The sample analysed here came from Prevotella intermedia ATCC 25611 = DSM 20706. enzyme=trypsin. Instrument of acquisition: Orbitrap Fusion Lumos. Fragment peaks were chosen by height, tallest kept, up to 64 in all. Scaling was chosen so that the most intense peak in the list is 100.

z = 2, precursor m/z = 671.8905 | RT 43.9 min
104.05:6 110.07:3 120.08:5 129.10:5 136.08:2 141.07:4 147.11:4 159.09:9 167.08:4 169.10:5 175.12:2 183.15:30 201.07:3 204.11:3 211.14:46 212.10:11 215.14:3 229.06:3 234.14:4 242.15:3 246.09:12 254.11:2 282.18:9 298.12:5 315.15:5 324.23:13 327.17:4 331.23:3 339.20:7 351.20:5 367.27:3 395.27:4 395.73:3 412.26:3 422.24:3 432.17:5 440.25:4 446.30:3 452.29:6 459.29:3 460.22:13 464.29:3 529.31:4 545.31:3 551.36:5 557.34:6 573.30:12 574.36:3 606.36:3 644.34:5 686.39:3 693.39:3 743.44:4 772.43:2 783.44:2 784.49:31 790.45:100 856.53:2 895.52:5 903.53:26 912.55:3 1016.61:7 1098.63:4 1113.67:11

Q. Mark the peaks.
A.
790.45 y7+
903.53 y8+
324.23 int. PII
460.22 int. PSFQ
573.30 int. PSFQI
1113.67 y10+
212.10 b3-H2O+
282.18 int. API
1016.61 y9+
557.34 y10++
129.10 y1-H2O+
644.34 int. PSFQIA
120.08 F immonium
147.11 y1+
395.27 int. APII
440.25 b5+
141.07 b2-H2O+
327.17 b4+
693.39 y6+
395.73 y7++
331.23 y3+
606.36 y5+
422.24 b5-H2O+
459.29 y4+
412.26 a5+
772.43 y7-H2O+

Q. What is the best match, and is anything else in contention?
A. ASAPIIPSFQIAK, firm, 99%

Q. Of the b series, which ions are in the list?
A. b4 and b5.